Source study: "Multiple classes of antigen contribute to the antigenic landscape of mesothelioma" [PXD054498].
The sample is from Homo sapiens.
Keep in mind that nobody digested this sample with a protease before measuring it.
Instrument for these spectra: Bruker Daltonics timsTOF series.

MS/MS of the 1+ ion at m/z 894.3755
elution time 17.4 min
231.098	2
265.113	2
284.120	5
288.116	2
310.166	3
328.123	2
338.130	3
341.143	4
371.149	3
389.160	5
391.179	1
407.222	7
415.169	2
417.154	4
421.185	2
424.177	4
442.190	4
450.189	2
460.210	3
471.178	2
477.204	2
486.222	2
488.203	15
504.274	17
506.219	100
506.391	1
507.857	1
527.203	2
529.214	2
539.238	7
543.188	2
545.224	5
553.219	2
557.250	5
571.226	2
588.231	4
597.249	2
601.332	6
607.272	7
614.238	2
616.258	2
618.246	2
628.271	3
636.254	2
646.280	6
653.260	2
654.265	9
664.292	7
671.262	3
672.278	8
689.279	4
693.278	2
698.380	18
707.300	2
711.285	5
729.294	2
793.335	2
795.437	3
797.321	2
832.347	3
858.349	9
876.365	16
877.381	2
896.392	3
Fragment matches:
338.130: y3
506.219: y5
607.272: y6
664.292: y7
793.335: y8
231.098: b2
288.116: b3
389.160: b4
486.222: b5
557.250: b6
672.278: b7
729.294: b8
488.203: y5-18
646.280: y7-18
371.149: b4-18
539.238: b6-18
654.265: b7-18
711.285: b8-18
876.365: parent-18
877.381: parent-17
284.120: int PAD
341.143: int PADG
Suggested sequence: TEGTPADGF
Confidence: firm, 99%
Molecular formula: C38H55N9O16
Bond coverage: 8 of 8
Protein's organism: Homo sapiens
Stretches of unproven order: none